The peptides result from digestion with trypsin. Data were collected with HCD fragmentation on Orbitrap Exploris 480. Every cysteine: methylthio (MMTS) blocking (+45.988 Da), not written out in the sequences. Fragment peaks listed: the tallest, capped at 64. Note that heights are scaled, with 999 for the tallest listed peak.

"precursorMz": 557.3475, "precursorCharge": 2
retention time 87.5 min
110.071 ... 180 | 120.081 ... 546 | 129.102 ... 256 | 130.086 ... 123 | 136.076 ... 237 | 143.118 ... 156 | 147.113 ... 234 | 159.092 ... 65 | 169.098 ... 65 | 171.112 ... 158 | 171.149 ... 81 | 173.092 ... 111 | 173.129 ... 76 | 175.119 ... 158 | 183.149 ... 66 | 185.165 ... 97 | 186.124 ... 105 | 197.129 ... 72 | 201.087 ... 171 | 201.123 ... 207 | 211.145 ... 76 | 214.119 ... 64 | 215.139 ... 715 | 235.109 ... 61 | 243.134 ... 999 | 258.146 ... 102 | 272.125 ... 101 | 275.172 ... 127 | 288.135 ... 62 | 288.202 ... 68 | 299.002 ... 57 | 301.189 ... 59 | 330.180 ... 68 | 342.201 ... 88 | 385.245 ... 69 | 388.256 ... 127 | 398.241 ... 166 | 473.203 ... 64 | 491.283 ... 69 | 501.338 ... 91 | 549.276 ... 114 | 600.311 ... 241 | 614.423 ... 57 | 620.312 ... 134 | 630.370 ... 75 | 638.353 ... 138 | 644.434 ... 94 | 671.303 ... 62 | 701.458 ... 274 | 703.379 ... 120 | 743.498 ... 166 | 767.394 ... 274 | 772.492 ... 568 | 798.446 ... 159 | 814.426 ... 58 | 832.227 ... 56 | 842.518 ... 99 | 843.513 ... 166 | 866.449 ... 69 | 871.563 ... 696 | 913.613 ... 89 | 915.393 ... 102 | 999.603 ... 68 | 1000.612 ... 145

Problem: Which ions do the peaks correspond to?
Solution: b2 = 243.13, a2 = 215.14, y8 = 871.56, y7 = 772.49, y6 = 701.46, y1-H2O = 129.10, y1 = 147.11, internal SL = 201.12, internal VA = 171.11, internal VA-CO = 143.12, y9 = 1000.61, y2 = 275.17, y3 = 388.26, y1-NH3 = 130.09, y2-NH3 = 258.15, y4 = 501.34, b3 = 342.20, internal SL-CO = 173.13, internal ASLL = 385.25, y5 = 614.42

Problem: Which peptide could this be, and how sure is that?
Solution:
1. LEVASLLLQK 0.99

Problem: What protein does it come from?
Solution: Ankyrin-3 (Ank3, O70511), residues 586 to 595; number of other genes with the same peptide: 1.